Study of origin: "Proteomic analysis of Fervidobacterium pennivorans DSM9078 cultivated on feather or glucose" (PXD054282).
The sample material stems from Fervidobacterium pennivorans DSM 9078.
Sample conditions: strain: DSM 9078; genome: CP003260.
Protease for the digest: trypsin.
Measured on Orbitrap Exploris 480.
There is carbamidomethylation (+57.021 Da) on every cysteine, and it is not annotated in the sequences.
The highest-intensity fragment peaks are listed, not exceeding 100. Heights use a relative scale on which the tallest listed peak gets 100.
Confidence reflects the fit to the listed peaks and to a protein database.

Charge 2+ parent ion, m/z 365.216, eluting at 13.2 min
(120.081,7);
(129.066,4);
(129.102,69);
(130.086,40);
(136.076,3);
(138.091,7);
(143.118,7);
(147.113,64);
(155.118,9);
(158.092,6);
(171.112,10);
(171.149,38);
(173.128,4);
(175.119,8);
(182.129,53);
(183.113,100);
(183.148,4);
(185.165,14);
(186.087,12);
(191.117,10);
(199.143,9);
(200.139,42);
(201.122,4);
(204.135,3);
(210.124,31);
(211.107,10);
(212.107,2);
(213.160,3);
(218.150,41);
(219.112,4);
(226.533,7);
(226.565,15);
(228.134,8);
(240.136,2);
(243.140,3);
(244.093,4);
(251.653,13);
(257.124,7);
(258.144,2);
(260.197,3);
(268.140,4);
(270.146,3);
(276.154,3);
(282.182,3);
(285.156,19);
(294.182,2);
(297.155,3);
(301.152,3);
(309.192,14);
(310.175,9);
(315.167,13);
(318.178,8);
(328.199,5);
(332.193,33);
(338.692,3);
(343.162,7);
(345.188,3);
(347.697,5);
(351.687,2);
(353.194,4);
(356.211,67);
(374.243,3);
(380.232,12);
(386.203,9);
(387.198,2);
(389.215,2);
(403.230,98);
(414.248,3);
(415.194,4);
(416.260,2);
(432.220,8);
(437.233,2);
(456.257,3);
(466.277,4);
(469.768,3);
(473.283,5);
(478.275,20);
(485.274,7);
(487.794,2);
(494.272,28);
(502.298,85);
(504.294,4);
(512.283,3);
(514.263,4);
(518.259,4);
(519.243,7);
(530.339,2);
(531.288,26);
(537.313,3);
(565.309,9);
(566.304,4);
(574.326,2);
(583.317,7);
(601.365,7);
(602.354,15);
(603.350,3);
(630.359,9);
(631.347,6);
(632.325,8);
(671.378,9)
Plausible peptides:
#1 QVVANAK, probability 0.99
Monoisotopic mass: 728.4181 Da; Intensity explained: 63%; Cleavages seen: 6 of 6; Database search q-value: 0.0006; Species: Fervidobacterium pennivorans
Annotation: y1-H2O 129.102; y1-NH3 130.086; internal-VA-CO 143.118; y1 147.113; internal-AN-CO 158.092; internal-VA 171.112; internal-VV-CO 171.149; internal-AN 186.087; internal-VV 199.143; a2 200.139; y2-NH3 201.122; b2-H2O 210.124; b2-NH3 211.107; y2 218.150; b2 228.134; y5-NH3++ 243.140; y5++ 251.653; internal-ANA 257.124; internal-VAN 285.156; b3-H2O 309.192; b3-NH3 310.175; y3-NH3 315.167; y3 332.193; parent-H2O++ 356.211; b4-H2O 380.232; y4-NH3 386.203; y4 403.230; y5-NH3 485.274; b5-H2O 494.272; y5 502.298; b5 512.283; b6-H2O 565.309; b6 583.317; y6 601.365